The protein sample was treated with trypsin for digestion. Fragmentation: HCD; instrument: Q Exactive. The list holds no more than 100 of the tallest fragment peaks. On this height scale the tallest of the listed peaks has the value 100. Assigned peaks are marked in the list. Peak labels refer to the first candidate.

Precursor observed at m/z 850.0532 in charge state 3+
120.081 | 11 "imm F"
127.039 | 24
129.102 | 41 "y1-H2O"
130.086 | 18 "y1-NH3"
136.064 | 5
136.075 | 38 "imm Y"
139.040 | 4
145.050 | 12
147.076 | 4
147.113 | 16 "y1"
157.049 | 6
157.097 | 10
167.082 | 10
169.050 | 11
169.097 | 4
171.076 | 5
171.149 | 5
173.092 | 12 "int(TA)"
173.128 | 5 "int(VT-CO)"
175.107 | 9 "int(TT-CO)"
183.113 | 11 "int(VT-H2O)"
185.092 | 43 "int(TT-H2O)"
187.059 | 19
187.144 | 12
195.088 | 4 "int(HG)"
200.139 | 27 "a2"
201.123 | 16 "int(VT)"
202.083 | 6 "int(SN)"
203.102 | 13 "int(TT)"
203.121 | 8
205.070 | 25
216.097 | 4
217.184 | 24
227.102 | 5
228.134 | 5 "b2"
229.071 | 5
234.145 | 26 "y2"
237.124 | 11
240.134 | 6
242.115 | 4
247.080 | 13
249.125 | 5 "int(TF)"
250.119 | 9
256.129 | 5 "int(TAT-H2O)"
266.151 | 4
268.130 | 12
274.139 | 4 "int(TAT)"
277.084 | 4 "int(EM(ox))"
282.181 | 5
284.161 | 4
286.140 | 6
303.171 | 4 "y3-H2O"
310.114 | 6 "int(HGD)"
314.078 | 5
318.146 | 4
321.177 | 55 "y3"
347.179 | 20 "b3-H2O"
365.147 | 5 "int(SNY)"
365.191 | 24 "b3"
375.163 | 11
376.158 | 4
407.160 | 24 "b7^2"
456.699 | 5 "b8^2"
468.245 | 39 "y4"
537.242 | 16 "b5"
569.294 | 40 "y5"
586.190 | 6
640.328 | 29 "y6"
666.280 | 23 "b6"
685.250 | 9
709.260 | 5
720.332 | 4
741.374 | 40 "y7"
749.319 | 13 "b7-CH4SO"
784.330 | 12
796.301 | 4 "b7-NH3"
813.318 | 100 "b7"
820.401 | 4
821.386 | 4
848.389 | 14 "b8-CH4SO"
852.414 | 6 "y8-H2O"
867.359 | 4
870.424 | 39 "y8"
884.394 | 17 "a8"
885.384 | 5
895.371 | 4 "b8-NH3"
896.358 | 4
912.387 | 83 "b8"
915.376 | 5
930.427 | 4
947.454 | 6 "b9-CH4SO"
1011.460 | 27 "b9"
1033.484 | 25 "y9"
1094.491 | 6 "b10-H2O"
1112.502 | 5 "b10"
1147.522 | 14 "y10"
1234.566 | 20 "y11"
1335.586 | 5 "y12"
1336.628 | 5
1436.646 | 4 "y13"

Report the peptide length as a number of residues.
A total of 23 residues.

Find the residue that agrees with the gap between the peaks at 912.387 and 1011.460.
Taking the difference yields 99.073, in agreement with valine (V), residue mass 99.068.

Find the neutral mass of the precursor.
2547.138 Da, from (m/z − 1.00728) × 3.

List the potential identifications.
NIHGDEM(ox)VVTTTSNYETATFSSK
ID confidence: 99%